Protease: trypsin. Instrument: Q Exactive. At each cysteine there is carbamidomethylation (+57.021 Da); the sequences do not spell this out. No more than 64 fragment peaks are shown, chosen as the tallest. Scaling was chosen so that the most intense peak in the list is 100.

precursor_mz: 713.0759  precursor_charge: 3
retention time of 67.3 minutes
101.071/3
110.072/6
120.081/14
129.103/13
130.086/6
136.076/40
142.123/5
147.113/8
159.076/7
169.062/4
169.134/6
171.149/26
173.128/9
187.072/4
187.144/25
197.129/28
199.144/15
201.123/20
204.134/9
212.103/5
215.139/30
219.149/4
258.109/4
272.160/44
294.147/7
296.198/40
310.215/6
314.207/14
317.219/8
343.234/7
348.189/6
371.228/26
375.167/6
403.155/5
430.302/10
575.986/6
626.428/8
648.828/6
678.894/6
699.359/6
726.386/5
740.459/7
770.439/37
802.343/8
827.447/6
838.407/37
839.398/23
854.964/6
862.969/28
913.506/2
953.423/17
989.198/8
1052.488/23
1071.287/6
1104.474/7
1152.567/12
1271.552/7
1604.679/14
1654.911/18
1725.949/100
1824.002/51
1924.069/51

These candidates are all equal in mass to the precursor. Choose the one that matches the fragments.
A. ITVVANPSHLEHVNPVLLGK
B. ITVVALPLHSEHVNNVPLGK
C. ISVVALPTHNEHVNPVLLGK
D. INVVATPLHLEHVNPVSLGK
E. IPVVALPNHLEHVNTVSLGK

Candidate A, ITVVANPSHLEHVNPVLLGK.

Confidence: confident
Identified fragments: H immonium = 110.072, y1-H2O = 129.103, y1-NH3 = 130.086, y1 = 147.113, a2 = 187.144, b2-H2O = 197.129, y2 = 204.134, b2 = 215.139, b3-H2O = 296.198, int PVL = 310.215, b3 = 314.207, y3 = 317.219, int TVVA = 371.228, y4 = 430.302, y6 = 626.428, y7 = 740.459, y14++ = 770.439, y15++ = 827.447, y16++ = 862.969, y17 = 1824.002